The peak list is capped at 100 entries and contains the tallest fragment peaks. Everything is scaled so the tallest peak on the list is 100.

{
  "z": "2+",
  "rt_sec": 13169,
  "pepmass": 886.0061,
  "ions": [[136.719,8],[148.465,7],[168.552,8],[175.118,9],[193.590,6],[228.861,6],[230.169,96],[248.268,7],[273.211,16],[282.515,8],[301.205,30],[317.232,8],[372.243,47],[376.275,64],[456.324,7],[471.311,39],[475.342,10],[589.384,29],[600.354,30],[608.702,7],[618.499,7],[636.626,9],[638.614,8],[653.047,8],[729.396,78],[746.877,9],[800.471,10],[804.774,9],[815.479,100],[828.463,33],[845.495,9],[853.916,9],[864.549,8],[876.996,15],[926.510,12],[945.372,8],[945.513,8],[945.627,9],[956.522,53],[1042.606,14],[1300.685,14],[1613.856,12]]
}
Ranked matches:
#1 (+229.16)-AAVEEVQPENVK(+229.16) (confidence 99%)
Calculated mass: 1769.9929 Da
Precursor error: +2.7 ppm
Bonds covered: 10 of 11
Protein: oligopeptidase A (CHLRE_13g572900v5, A0A2K3CZT0)
Taxon: Chlamydomonas reinhardtii
Precursor neutral mass: 1769.998 Da
Labelled peaks: y1+ 376.275; y2+ 475.342; y3+ 589.384; y5+ 815.479; y7+ 1042.606; y9+ 1300.685; b1+ 301.205; b2+ 372.243; b3+ 471.311; b4+ 600.354; b5+ 729.396; b6+ 828.463; b7+ 956.522; y6-NH3+ 926.510; a1+ 273.211; a6+ 800.471; prec-H2O++ 876.996; tag ion 230.169

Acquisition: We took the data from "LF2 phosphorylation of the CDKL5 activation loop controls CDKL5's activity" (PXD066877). Species of origin: Chlamydomonas reinhardtii. The proteins had been digested by trypsin. Acquired with HCD fragmentation.